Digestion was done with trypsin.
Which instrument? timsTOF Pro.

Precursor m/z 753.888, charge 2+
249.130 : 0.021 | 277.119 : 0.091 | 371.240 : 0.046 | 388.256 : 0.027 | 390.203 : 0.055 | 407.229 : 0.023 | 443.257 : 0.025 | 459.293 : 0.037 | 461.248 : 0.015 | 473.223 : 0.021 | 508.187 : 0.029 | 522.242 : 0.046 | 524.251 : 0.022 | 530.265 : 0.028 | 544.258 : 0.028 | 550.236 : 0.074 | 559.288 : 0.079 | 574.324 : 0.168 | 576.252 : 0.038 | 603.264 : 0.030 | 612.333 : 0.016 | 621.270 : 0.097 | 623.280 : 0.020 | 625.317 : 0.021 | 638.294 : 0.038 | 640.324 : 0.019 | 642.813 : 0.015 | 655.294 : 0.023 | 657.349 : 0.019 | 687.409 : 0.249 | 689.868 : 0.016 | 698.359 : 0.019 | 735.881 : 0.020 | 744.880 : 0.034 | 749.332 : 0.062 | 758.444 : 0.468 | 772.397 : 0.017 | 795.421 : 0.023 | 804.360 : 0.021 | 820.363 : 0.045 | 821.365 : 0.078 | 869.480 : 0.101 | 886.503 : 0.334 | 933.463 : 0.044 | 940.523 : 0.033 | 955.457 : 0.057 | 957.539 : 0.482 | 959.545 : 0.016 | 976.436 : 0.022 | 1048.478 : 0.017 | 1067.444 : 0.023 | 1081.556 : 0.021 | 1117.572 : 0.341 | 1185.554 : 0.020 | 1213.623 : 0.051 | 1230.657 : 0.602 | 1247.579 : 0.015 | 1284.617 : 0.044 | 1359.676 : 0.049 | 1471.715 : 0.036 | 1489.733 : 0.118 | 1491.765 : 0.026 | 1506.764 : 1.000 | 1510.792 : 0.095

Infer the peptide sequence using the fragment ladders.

Neutral mass 1505.761 Da (precursor m/z 753.888, 2+).

y series, C-terminal end first, starting from the mass of water plus a proton (19.018):
y ion 388.256: +369.238 = a gap of unknown composition
y ion 459.293: +71.037 = A
y ion 574.324: +115.031 = D
y ion 687.409: +113.085 = L/I
y ion 758.444: +71.035 = A
y ion 886.503: +128.059 = Q
y ion 957.539: +71.036 = A
y ion 1117.572: +160.033 = C(+57.02)
y ion 1230.657: +113.085 = L/I
Last y ion to whole peptide (MH+): 276.11 = a gap (could be E + F, in either order)

b series, read from the N-terminus, starting from a proton (1.007):
b2 277.119: +276.112 = a gap (could be E + F, in either order)
b3 390.203: +113.084 = L/I
b4 550.236: +160.033 = C(+57.02)
b5 621.270: +71.034 = A
b6 749.332: +128.062 = Q
b7 820.363: +71.031 = A
b8 933.463: +113.100 = L/I
b9 1048.478: +115.015 = D
b11 1247.579: +199.101 = a gap (could be A + Q, in either order)
Whole peptide (MH+, less water) minus the last b ion: 241.18 = a gap (could be K + L/I, in either order)

Joining the ladders at b 1247.579 and y 388.256: 128.06 = Q

That gives <gap 276.112>LC(cam)AQALDAQ<gap 241.18>; these steps do not settle the rest. I and L are not distinguished.

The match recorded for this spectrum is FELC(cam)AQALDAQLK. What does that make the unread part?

276.112: FE, 276.111 by calculation
241.18: LK, 241.179 by calculation
Whole peptide: calculated 1505.755 Da, measured 1505.761.

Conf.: almost certain, 99%
Ions assigned:
* 277.119 = b2
* 388.256 = y3
* 390.203 = b3
* 459.293 = y4
* 473.223 = int(LC(cam)AQ)
* 522.242 = a4
* 550.236 = b4
* 559.288 = y10^2
* 574.324 = y5
* 603.264 = b5-18
* 621.270 = b5
* 687.409 = y6
* 744.880 = precursor-18^2
* 749.332 = b6
* 758.444 = y7
* 820.363 = b7
* 869.480 = y8-17
* 886.503 = y8
* 933.463 = b8
* 940.523 = y9-17
* 957.539 = y9
* 1048.478 = b9
* 1117.572 = y10
* 1213.623 = y11-17
* 1230.657 = y11
* 1247.579 = b11
* 1506.764 = precursor